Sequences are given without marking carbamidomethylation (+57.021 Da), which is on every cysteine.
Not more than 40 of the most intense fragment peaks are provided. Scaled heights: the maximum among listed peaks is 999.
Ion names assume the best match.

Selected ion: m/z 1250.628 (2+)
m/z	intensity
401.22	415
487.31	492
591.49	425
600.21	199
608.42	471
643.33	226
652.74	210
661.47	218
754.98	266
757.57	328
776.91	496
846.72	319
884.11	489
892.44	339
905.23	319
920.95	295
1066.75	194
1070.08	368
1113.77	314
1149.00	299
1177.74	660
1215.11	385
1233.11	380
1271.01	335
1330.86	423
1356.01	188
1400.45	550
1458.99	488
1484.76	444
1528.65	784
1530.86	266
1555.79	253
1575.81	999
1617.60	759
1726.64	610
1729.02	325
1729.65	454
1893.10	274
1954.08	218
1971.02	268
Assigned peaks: none
Rank 1: unknown

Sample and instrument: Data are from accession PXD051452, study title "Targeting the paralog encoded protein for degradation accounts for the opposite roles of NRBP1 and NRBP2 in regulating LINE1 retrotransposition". Organism of origin: Homo sapiens. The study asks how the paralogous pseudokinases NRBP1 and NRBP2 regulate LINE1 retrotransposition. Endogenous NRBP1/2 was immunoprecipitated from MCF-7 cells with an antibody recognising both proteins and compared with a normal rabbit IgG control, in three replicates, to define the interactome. The sample: strain: MCF-7; material: cells; extract: immunoprecipitate, in-gel trypsin digest. Protease: trypsin. The fragment scans are low resolution (about ±0.5 m/z).